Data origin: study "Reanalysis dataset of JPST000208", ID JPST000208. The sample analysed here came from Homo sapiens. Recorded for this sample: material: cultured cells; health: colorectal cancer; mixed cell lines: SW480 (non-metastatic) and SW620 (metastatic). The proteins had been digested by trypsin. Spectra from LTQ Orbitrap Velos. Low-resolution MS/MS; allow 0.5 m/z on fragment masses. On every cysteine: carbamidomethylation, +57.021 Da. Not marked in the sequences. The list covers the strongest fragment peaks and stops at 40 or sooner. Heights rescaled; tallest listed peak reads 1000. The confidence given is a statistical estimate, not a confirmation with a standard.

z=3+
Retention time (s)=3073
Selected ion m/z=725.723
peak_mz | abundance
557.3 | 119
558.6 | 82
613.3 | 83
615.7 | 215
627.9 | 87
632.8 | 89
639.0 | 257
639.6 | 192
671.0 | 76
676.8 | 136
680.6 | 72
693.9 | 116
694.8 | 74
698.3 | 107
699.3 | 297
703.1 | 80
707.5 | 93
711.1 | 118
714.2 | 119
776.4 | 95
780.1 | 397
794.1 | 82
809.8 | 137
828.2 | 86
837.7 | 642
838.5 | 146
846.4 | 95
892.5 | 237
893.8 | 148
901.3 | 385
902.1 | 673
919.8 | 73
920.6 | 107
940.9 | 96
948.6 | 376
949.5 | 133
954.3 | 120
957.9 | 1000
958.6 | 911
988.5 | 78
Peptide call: FLLQDTVELREHHWVPR - near certain
PTMs: none | Elemental formula: C100H151N29O26 | Intensity explained: 33% | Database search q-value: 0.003 | Observed mass: 2174.147 Da
Assigned peaks:
- y15 2+, 957.9
- y13 2+, 837.7
- y12 2+, 780.1
- y14 2+, 901.3
- y9 2+, 615.7
- y4, 557.3